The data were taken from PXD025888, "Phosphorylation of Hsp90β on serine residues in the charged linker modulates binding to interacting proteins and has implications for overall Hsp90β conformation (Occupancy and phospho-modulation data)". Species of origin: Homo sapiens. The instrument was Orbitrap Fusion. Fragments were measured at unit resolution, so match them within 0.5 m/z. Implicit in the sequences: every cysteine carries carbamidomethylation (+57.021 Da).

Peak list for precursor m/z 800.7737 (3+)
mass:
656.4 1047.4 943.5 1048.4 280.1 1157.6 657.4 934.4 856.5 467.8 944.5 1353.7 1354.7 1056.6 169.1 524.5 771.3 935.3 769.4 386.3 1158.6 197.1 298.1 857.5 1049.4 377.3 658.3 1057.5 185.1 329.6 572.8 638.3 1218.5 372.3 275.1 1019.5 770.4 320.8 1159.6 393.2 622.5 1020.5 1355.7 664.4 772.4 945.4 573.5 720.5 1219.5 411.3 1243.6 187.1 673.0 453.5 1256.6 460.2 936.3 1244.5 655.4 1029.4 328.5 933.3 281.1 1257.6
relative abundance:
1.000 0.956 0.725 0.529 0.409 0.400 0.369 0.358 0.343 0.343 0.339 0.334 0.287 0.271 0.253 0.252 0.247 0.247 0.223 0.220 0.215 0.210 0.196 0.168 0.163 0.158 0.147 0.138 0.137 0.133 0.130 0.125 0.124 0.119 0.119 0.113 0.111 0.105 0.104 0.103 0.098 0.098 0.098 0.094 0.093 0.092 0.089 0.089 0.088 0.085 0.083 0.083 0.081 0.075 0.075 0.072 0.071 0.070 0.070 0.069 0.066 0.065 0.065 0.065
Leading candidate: HHGPQTLYLPVTLSSIPVFQR[Label:13C(6)15N(4)] (very strong, 99%)
Mods: a heavy SILAC label on R21; Chemical formula: C105[13C]6H172N26[15N]4O29; Mass error: +0.1 ppm; Share of listed intensity explained: 79%; Backbone bonds with an ion: 15 of 20; Precursor neutral mass: 2399.299 Da; Residues whose order the peaks leave open: G3-T6, F19-Q20
Interpreted peaks: {"185.1": "y1", "460.2": "y3", "280.1": "y4++", "656.4": "y5", "328.5": "y5++", "769.4": "y6", "856.5": "y7", "943.5": "y8", "1056.6": "y9", "1157.6": "y10", "1256.6": "y11", "1353.7": "y12", "275.1": "b2", "329.6": "b6++", "771.3": "b7", "386.3": "b7++", "934.4": "b8", "467.8": "b8++", "1047.4": "b9", "524.5": "b9++", "572.8": "b10++", "1243.6": "b11", "622.5": "b11++", "673.0": "b12++", "638.3": "y5-H2O", "1029.4": "b9-H2O", "720.5": "b13-H2O++", "1019.5": "a9", "657.4": "y5 isotope", "770.4": "y6 isotope", "772.4": "b7 isotope", "857.5": "y7 isotope", "935.3": "b8 isotope", "944.5": "y8 isotope", "1048.4": "b9 isotope", "1057.5": "y9 isotope", "1158.6": "y10 isotope", "1244.5": "b11 isotope", "1257.6": "y11 isotope", "1354.7": "y12 isotope"}